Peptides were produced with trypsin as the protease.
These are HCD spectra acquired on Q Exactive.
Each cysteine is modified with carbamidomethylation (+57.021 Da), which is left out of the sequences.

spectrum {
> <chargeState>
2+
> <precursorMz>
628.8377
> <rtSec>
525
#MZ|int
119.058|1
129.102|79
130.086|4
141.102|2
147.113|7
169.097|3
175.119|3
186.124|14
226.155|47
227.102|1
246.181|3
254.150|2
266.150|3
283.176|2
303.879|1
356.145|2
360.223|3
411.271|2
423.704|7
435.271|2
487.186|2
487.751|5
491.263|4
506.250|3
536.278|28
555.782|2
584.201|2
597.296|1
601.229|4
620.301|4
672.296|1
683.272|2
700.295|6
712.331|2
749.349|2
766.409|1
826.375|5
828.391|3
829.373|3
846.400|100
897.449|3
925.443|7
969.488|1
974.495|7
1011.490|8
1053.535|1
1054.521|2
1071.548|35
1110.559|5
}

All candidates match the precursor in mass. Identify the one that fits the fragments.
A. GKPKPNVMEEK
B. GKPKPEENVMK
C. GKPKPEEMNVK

(C)
For the b and y ions, the match counts are 14 for A, 16 for B and 21 for C.

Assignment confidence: very high, 99%
Interpreted peaks: y1-18 at 129.102 | y1-17 at 130.086 | y1 at 147.113 | b2-17 at 169.097 | b2 at 186.124 | internal-KP at 226.155 | internal-PE at 227.102 | y2 at 246.181 | b3-17 at 266.150 | b3 at 283.176 | internal-PEE at 356.145 | y3 at 360.223 | b4 at 411.271 | y7^2 at 423.704 | internal-PEEM at 487.186 | y8^2 at 487.751 | y4 at 491.263 | b9^2 at 506.250 | y9^2 at 536.278 | b10^2 at 555.782 | internal-PEEMN at 601.229 | y5 at 620.301 | internal-PEEMNV at 700.295 | internal-PKPEEM at 712.331 | y6 at 749.349 | b7 at 766.409 | y7-18 at 828.391 | y7-17 at 829.373 | y7 at 846.400 | b8 at 897.449 | y8 at 974.495 | b9 at 1011.490 | y9-18 at 1053.535 | y9-17 at 1054.521 | y9 at 1071.548 | b10 at 1110.559